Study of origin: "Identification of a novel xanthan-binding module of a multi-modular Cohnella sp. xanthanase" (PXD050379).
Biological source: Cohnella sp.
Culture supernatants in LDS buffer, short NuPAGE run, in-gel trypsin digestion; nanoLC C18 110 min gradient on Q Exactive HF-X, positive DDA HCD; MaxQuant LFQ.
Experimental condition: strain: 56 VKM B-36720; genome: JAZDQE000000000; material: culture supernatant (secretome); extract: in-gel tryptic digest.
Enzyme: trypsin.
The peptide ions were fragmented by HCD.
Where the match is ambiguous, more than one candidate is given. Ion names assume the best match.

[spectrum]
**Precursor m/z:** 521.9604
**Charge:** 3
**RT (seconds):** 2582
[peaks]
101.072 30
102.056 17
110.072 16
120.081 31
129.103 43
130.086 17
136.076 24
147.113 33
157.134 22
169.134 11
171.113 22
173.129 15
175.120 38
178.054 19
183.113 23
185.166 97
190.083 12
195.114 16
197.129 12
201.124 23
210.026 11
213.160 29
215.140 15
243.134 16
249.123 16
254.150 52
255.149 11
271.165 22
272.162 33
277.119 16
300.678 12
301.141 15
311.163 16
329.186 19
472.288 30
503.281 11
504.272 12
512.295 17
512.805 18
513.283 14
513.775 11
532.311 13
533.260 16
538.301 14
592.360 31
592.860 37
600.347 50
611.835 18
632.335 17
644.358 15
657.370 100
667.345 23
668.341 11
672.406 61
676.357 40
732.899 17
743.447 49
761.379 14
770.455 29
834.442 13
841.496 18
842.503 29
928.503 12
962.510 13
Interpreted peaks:
immonium Q	101.072
immonium E	102.056
immonium F	120.081
y1-H2O+	129.103
y1-NH3+	130.086
y1+	147.113
a2+	185.166
b2+	213.160
y9++	538.301
y10++	611.835
y11-CH4SO++	644.358
y11-H2O++	667.345
y11++	676.357
y12++	732.899
y8+	962.510
Suggested sequence: VIEFLQQQM(+15.99)GVKK (almost certain)
Modifications: oxidation on M9; Monoisotopic mass: 1562.8490 Da; Cleavages seen: 6 of 12; Protein: Isocitrate dehydrogenase [NADP] (icd, A0ABT6TD27); Neutral mass: 1562.859 Da
Likely co-fragmented peptide: LSALGPGGLTR/2 at m/z 521.31, with y1+ 175.120, b2+ 201.124, b3+ 272.162, y6+ 600.347, y7+ 657.370, y8+ 770.455, y9+ 841.496